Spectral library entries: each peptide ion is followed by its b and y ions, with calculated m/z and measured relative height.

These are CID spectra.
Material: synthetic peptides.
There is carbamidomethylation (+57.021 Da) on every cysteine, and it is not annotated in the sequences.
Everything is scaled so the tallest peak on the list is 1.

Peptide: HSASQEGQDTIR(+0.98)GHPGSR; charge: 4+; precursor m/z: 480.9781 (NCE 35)
225.098 0.020 (b(2)+);
256.117 0.070 (b(5)++);
294.163 0.020 (y(8)+++);
296.135 0.030 (b(3)+);
305.656 0.100 (y(6)++);
320.638 0.380 (b(6)++);
327.846 0.050 (y(9)+++);
349.149 0.490 (b(7)++);
366.188 0.070 (y(10)+++);
383.167 0.080 (b(4)+);
384.199 0.230 (y(7)++);
408.874 0.200 (y(11)+++);
413.178 0.350 (b(8)++);
416.225 0.100 (y(4)+);
427.881 0.350 (y(12)+++);
437.869 0.020 (b(12)+++);
440.741 0.270 (y(8)++);
456.876 0.040 (b(13)+++);
470.691 0.500 (b(9)++);
491.265 0.470 (y(9)++);
502.562 0.010 (b(14)+++);
511.226 0.260 (b(5)+);
513.582 0.040 (y(14)+++);
521.215 0.240 (b(10)++);
542.592 0.010 (y(15)+++);
548.778 1.000 (y(10)++);
553.284 0.010 (y(5)+);
566.271 0.020 (y(16)+++);
577.757 0.080 (b(11)++);
582.931 0.020 (b(17)+++);
595.282 0.020 (y(17)+++);
610.306 0.030 (y(6)+);
612.808 0.460 (y(11)++);
640.269 0.350 (b(6)+);
641.318 0.600 (y(12)++);
656.300 0.020 (b(12)++);
697.290 0.180 (b(7)+);
705.840 0.150 (y(13)++);
825.349 0.030 (b(8)+)

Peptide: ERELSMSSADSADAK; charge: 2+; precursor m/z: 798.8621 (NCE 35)
286.151 0.010 (b(2)+);
333.177 0.060 (y(3)+);
339.159 0.010 (y(7)++);
404.214 0.020 (y(4)+);
415.194 0.020 (b(3)+);
417.195 0.020 (b(7)++);
460.711 0.020 (b(8)++);
491.246 0.170 (y(5)+);
528.278 0.070 (b(4)+);
535.227 0.270 (y(11)++);
597.259 0.060 (b(11)++);
606.273 0.190 (y(6)+);
615.310 0.020 (b(5)+);
656.290 0.030 (y(13)++);
677.310 0.200 (y(7)+);
725.809 0.080 (b(14)++);
734.341 0.200 (y(14)++);
746.350 0.120 (b(6)+);
764.342 0.400 (y(8)+);
833.382 0.060 (b(7)+);
851.374 1.000 (y(9)+);
920.414 0.040 (b(8)+);
982.415 0.460 (y(10)+);
1069.447 0.850 (y(11)+);
1106.478 0.080 (b(10)+);
1182.531 0.140 (y(12)+);
1193.510 0.020 (b(11)+);
1311.573 0.230 (y(13)+);
1379.574 0.070 (b(13)+);
1450.611 0.030 (b(14)+)

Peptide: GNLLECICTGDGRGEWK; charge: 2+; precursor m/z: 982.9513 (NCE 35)
285.156 0.010 (b(3)+);
333.192 0.120 (y(2)+);
398.240 0.030 (b(4)+);
519.256 0.070 (y(4)+);
527.282 0.020 (b(5)+);
583.256 0.010 (y(10)++);
675.357 0.040 (y(5)+);
687.313 0.040 (b(6)+);
719.814 0.170 (y(12)++);
732.379 1.000 (y(6)+);
784.335 0.100 (y(13)++);
800.397 0.060 (b(7)+);
816.859 0.030 (b(15)++);
840.877 0.260 (y(14)++);
847.406 0.130 (y(7)+);
897.419 0.120 (y(15)++);
904.427 0.240 (y(8)+);
909.898 0.080 (b(16)++);
954.441 0.020 (y(16)++);
1005.475 0.240 (y(9)+);
1061.475 0.030 (b(9)+);
1118.497 0.020 (b(10)+);
1165.505 0.570 (y(10)+);
1233.524 0.290 (b(11)+);
1278.590 0.160 (y(11)+);
1438.620 0.340 (y(12)+);
1446.646 0.160 (b(13)+);
1567.663 0.210 (y(13)+);
1632.710 0.500 (b(15)+);
1680.747 0.040 (y(14)+);
1818.790 0.060 (b(16)+)

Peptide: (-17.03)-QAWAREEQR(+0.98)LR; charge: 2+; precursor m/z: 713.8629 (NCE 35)
288.203 0.270 (y(2)+);
351.698 0.010 (y(5)++);
369.156 0.190 (b(3)+);
416.220 0.020 (y(6)++);
427.693 0.050 (b(7)++);
440.193 0.090 (b(4)+);
445.288 0.040 (y(3)+);
491.723 0.070 (b(8)++);
529.789 0.010 (y(8)++);
570.265 0.030 (b(9)++);
573.347 0.480 (y(4)+);
596.294 0.360 (b(5)+);
622.828 0.030 (y(9)++);
658.347 0.020 (y(10)++);
702.389 0.320 (y(5)+);
725.337 0.210 (b(6)+);
831.432 0.160 (y(6)+);
854.379 1.000 (b(7)+);
982.438 0.170 (b(8)+);
1139.523 0.130 (b(9)+);
1252.607 0.250 (b(10)+)

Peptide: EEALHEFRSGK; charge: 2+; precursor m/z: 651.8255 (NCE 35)
204.134 0.020 (y(2)+);
259.092 0.070 (b(2)+);
291.166 0.100 (y(3)+);
330.130 0.190 (b(3)+);
362.193 0.010 (y(6)++);
430.722 0.350 (y(7)++);
443.214 0.070 (b(4)+);
447.267 0.170 (y(4)+);
487.264 0.240 (y(8)++);
506.746 0.080 (b(8)++);
522.783 1.000 (y(9)++);
578.773 0.880 (b(10)++);
580.273 0.300 (b(5)+);
587.304 0.270 (y(10)++);
594.336 0.800 (y(5)+);
709.315 0.280 (b(6)+);
723.378 0.790 (y(6)+);
856.384 0.130 (b(7)+);
860.437 0.940 (y(7)+);
973.521 0.170 (y(8)+);
1012.485 0.170 (b(8)+);
1044.558 0.060 (y(9)+);
1099.517 0.060 (b(9)+);
1156.538 0.090 (b(10)+)

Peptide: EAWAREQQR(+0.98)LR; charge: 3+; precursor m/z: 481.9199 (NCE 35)
175.119 0.070 (y(1)+);
201.087 0.020 (b(2)+);
223.148 0.020 (y(3)++);
287.177 0.050 (y(4)++);
288.203 0.150 (y(2)+);
351.206 0.050 (y(5)++);
372.177 0.070 (b(6)++);
387.166 0.020 (b(3)+);
415.728 0.640 (y(6)++);
436.206 0.050 (b(7)++);
445.288 0.220 (y(3)+);
458.203 0.020 (b(4)+);
493.778 1.000 (y(7)++);
500.236 0.010 (b(8)++);
529.297 0.540 (y(8)++);
573.347 0.300 (y(4)+);
578.778 0.020 (b(9)++);
614.305 0.020 (b(5)+);
622.336 0.220 (y(9)++);
657.855 0.020 (y(10)++);
701.405 0.070 (y(5)+);
830.448 0.030 (y(6)+)

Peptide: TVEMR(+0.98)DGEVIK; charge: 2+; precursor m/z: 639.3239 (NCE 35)
201.123 0.210 (b(2)+);
260.197 0.150 (y(2)+);
273.168 0.020 (y(5)++);
330.166 0.150 (b(3)+);
330.682 0.010 (y(6)++);
359.265 0.160 (y(3)+);
367.163 0.020 (b(6)++);
395.674 0.030 (b(7)++);
409.224 0.030 (y(7)++);
460.195 0.030 (b(8)++);
461.206 0.230 (b(4)+);
474.745 0.050 (y(8)++);
488.308 0.090 (y(4)+);
539.266 0.520 (y(9)++);
545.329 0.280 (y(5)+);
566.271 0.130 (b(10)++);
588.800 0.100 (y(10)++);
618.292 1.000 (b(5)+);
660.356 0.580 (y(6)+);
733.319 0.100 (b(6)+);
790.340 0.050 (b(7)+);
817.441 0.400 (y(7)+);
919.383 0.120 (b(8)+);
948.482 0.420 (y(8)+);
1018.451 0.110 (b(9)+);
1077.525 0.880 (y(9)+);
1131.535 0.430 (b(10)+)

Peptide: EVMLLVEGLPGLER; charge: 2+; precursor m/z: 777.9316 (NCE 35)
304.162 0.010 (y(2)+);
360.159 0.020 (b(3)+);
473.243 0.050 (b(4)+);
474.267 0.020 (y(4)+);
571.320 1.000 (y(5)+);
586.327 0.080 (b(5)+);
663.876 0.050 (y(12)++);
684.404 0.190 (y(6)+);
685.395 0.170 (b(6)+);
713.410 0.030 (y(13)++);
741.425 0.310 (y(7)+);
814.438 0.140 (b(7)+);
870.468 0.220 (y(8)+);
871.459 0.220 (b(8)+);
969.536 0.200 (y(9)+);
984.543 0.540 (b(9)+);
1082.620 0.040 (y(10)+);
1195.704 0.020 (y(11)+);
1251.702 0.010 (b(12)+);
1326.745 0.150 (y(12)+)

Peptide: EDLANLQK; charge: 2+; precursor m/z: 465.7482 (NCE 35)
147.113 0.290 (y(1)+);
245.077 0.070 (b(2)+);
275.171 0.200 (y(2)+);
343.713 0.160 (y(6)++);
358.161 0.050 (b(3)+);
388.255 0.370 (y(3)+);
401.227 0.020 (y(7)++);
429.198 0.040 (b(4)+);
502.298 1.000 (y(4)+);
543.241 0.010 (b(5)+);
573.336 0.460 (y(5)+);
656.325 0.010 (b(6)+);
686.420 0.160 (y(6)+);
784.384 0.040 (b(7)+)

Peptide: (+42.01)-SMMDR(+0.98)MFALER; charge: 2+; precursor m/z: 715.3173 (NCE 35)
261.090 0.080 (b(2)+);
304.162 0.950 (y(2)+);
383.699 0.040 (y(6)++);
392.131 0.210 (b(3)+);
398.145 0.040 (b(6)++);
417.246 0.700 (y(3)+);
488.283 1.000 (y(4)+);
507.158 0.160 (b(4)+);
519.755 0.020 (y(8)++);
563.740 0.070 (b(9)++);
585.276 0.570 (y(9)++);
628.261 0.030 (b(10)++);
635.351 0.570 (y(5)+);
650.796 0.360 (y(10)++);
664.243 0.120 (b(5)+);
766.392 0.250 (y(6)+);
795.283 0.710 (b(6)+);
923.477 0.070 (y(7)+);
942.352 0.360 (b(7)+);
1013.389 0.700 (b(8)+);
1038.504 0.180 (y(8)+);
1126.473 0.300 (b(9)+);
1169.544 0.030 (y(9)+);
1255.516 0.150 (b(10)+)

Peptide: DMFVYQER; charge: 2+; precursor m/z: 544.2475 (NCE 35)
175.119 0.030 (y(1)+);
247.075 0.330 (b(2)+);
298.145 0.020 (y(4)++);
304.162 0.090 (y(2)+);
394.143 0.450 (b(3)+);
421.214 0.350 (y(6)++);
432.220 0.190 (y(3)+);
486.734 0.050 (y(7)++);
493.212 0.680 (b(4)+);
595.283 1.000 (y(4)+);
656.275 0.100 (b(5)+);
694.352 0.590 (y(5)+);
784.333 0.050 (b(6)+);
841.420 0.750 (y(6)+);
913.376 0.040 (b(7)+)